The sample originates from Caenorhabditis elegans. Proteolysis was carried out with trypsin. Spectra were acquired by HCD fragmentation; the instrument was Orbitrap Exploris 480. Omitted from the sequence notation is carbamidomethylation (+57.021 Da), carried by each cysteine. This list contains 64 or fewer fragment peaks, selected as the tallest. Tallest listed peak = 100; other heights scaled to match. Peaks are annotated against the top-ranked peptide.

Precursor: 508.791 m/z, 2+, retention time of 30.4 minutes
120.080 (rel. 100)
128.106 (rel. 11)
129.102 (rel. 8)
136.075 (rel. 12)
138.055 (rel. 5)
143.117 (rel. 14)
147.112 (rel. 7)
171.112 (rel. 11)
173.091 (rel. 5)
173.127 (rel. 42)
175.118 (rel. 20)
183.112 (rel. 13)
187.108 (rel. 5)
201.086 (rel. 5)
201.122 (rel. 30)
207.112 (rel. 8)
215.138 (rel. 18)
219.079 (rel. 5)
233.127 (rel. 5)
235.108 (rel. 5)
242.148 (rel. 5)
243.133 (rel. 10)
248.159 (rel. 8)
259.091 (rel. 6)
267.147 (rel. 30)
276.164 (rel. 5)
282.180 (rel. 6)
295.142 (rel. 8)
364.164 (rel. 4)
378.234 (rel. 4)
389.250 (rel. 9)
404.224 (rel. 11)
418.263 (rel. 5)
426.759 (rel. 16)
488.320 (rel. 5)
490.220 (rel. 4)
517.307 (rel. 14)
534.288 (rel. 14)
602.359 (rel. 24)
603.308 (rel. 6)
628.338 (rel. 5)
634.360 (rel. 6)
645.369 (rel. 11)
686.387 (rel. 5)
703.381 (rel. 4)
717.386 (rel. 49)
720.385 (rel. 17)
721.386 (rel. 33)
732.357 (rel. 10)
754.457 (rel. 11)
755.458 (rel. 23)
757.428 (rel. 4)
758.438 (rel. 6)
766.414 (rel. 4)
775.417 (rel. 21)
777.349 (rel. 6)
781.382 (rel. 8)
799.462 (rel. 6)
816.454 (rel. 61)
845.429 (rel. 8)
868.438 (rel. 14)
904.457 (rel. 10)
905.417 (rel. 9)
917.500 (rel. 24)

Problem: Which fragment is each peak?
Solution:
y1	175.118
y2	276.164
y3	389.250
y4	488.320
y5	602.359
y6	717.386
y7	816.454
y8	917.500
b2	201.122
b2-H2O	183.112
b3-H2O	282.180
a2	173.127

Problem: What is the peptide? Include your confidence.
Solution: {"VTVDNVLTR": 0.99}

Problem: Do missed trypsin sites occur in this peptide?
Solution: Missed cleavages: none.